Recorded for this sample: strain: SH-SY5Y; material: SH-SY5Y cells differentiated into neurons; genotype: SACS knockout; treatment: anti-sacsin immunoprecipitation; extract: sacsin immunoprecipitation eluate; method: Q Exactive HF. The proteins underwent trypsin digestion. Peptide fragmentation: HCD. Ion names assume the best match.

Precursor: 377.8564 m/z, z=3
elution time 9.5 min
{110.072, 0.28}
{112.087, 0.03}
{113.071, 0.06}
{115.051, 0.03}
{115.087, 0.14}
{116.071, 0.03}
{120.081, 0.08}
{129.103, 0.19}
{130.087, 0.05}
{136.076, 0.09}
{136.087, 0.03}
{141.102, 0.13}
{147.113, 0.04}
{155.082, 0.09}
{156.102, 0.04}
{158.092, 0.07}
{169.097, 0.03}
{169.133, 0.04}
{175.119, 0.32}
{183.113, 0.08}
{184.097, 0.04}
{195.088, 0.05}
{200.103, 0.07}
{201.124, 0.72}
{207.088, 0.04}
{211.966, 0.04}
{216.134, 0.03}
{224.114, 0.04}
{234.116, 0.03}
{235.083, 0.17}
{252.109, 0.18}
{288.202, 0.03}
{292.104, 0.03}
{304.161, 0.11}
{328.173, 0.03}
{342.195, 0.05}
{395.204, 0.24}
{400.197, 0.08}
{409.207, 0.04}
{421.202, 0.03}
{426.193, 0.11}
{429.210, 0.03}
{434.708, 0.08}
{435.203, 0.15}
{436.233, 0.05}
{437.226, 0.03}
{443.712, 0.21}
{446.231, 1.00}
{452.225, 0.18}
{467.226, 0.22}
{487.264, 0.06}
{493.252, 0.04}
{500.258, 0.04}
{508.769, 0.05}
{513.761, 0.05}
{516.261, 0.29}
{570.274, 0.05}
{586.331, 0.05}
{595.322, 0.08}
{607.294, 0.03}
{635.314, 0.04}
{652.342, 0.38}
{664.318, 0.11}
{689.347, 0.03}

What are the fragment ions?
{"175.119": "y1", "304.161": "y2", "467.226": "y3", "234.116": "y3 2+", "595.322": "y4", "652.342": "y5", "395.204": "y6 2+", "452.225": "y7 2+", "508.769": "y8 2+", "158.092": "y1-NH3", "635.314": "y5-NH3", "443.712": "y7-NH3 2+", "500.258": "y8-NH3 2+", "201.124": "a2", "195.088": "int. HG", "224.114": "int. NH-CO", "252.109": "int. NH", "437.226": "int. NHGK", "110.072": "immonium H", "112.087": "immonium R-NH3", "136.076": "immonium Y"}

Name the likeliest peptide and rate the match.
DLNHGKYER
Conf.: 99%
Competing matches: none found

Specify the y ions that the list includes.
y1, y2, y3, y4, y5, y6, y7 and y8.